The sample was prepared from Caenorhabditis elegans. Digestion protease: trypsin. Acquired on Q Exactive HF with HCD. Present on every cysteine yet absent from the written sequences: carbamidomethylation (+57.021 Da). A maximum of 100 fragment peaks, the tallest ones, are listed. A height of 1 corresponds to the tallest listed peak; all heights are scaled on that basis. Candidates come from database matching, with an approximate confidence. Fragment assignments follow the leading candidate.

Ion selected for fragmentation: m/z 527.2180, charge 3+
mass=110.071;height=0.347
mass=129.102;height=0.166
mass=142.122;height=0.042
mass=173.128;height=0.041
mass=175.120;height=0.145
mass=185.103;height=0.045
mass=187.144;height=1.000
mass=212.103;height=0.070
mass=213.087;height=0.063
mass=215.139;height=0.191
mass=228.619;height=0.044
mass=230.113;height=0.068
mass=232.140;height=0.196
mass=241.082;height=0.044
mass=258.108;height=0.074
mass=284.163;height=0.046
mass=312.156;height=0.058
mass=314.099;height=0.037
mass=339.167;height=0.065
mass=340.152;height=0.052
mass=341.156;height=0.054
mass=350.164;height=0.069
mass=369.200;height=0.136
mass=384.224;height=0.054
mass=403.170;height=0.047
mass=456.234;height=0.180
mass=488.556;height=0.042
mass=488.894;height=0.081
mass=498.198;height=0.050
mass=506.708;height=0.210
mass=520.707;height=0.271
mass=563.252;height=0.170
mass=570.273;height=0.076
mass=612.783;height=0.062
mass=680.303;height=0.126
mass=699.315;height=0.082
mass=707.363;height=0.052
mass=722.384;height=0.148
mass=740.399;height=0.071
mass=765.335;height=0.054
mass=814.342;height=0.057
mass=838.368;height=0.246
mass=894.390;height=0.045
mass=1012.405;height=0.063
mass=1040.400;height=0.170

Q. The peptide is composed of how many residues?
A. The peptide has 13 residues.

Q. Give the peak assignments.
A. y1 at 175.120 | y2 at 232.140 | y3 at 369.200 | y3^2 at 185.103 | y4 at 456.234 | y4^2 at 228.619 | y5 at 570.273 | y6 at 699.315 | y6^2 at 350.164 | y7 at 814.342 | b2 at 258.108 | y6-H2O^2 at 341.156 | y9-H3PO4 at 1012.405 | y9-H3PO4^2 at 506.708 | y10-H3PO4^2 at 563.252 | y11-H3PO4^2 at 612.783 | b2-NH3 at 241.082 | b3-H2O at 339.167 | b3-NH3 at 340.152 | a2 at 230.113 | Imm-H at 110.071

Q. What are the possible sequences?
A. {"QEVLS[Phospho]EDENSHGR": "99%"}

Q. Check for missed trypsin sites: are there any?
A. The peptide contains none.

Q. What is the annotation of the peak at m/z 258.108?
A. The peak at m/z 258.108 is b2: the first 2 residues (QE), charge 1+.

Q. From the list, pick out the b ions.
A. b2.

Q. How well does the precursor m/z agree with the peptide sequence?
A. From the calculated m/z, 527.2177, an error of +0.6 ppm follows.